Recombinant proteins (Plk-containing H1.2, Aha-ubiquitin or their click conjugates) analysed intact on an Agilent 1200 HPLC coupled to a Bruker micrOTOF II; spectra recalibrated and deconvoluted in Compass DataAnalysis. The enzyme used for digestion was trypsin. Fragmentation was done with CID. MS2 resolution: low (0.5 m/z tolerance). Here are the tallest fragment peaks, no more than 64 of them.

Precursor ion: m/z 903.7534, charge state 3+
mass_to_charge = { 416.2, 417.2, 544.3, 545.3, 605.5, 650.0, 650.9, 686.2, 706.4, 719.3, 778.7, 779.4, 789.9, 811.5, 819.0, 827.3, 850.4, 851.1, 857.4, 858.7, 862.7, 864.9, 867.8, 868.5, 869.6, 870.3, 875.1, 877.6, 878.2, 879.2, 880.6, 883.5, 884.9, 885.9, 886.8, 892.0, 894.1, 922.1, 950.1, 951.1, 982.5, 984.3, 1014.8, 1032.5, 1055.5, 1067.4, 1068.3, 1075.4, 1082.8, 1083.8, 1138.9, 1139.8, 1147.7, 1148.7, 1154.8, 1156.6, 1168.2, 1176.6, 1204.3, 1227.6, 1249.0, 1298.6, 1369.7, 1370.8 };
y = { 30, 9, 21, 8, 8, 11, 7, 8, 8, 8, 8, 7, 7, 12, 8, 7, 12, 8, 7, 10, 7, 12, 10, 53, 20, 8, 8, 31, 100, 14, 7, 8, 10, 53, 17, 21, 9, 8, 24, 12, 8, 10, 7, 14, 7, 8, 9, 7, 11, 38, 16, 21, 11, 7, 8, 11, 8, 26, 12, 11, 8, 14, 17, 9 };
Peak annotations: 416.2 -> y4, 544.3 -> y5, 811.5 -> y8, 868.5 -> y9, 982.5 -> y10, 706.4 -> y15++, 1055.5 -> b12, 1156.6 -> b13, 1227.6 -> b14, 1298.6 -> b15, 650.0 -> b15++, 1369.7 -> b16, 778.7 -> b18++, 950.1 -> b22++, 1083.8 -> b25++, 1147.7 -> b26++, 850.4 -> y9-H2O, 819.0 -> y18-H2O++, 417.2 -> y4 13C, 545.3 -> y5 13C, 869.6 -> y9 13C, 1370.8 -> b16 13C
Matches:
- AAAAGGEQEAQATAAAGEGDNGPGLQGPSR (confidence 0.90)
Chemical formula: C108H173N37O45; Monoisotopic mass: 2708.2386 Da; Matched intensity: 38%; Bond coverage: 11 of 29; Measured neutral mass: 2708.238 Da; Cleavage: one end was not made by the enzyme; Order taken from the database: A1-A12, G17-E18, G19-D20, P23-L25, G27-R30